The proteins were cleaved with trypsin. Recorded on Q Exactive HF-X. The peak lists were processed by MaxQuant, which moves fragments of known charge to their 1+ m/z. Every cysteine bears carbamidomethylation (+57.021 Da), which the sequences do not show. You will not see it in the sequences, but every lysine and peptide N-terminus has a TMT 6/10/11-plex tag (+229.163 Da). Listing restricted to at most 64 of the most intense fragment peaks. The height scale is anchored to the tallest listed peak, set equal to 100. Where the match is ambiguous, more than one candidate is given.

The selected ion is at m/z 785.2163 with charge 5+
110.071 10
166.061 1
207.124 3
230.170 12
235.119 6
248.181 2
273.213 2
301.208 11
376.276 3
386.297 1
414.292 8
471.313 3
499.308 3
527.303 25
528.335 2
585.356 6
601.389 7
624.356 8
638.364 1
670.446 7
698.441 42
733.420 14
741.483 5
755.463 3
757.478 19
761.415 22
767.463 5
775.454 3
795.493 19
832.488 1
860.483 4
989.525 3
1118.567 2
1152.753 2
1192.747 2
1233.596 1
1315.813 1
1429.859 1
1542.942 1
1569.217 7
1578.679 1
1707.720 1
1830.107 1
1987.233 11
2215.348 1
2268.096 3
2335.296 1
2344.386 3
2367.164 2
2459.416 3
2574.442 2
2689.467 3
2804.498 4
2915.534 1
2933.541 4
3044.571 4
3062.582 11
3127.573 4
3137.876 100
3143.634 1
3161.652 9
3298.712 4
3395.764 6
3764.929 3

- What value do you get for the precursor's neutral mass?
  It comes to 3921.045 Da, via (m/z − 1.00728) × 5.

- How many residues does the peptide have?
  26 amino acid residues.

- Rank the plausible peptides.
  {"APEPHVEEDDDDELDSKLNYKPPPQK": 0.99}

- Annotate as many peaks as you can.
  - 110.071: imm. H
- 207.124: internal PH-CO
- 230.170: tag ion
- 235.119: internal PH
- 273.213: a1
- 301.208: b1
- 376.276: y1
- 499.308: a3
- 527.303: b3
- 601.389: y3
- 624.356: b4
- 698.441: y4
- 733.420: a5
- 761.415: b5
- 795.493: y5
- 832.488: a6
- 860.483: b6
- 989.525: b7
- 1118.567: b8
- 1152.753: y6
- 1233.596: b9
- 1315.813: y7
- 1429.859: y8
- 1542.942: y9
- 1578.679: b12
- 1707.720: b13
- 1987.233: y11
- 2215.348: y13
- 2344.386: y14
- 2459.416: y15
- 2574.442: y16
- 2689.467: y17
- 2804.498: y18
- 2915.534: y19-H2O
- 2933.541: y19
- 3044.571: y20-H2O
- 3062.582: y20
- 3127.573: b21
- 3143.634: y21-H2O
- 3161.652: y21
- 3298.712: y22
- 3395.764: y23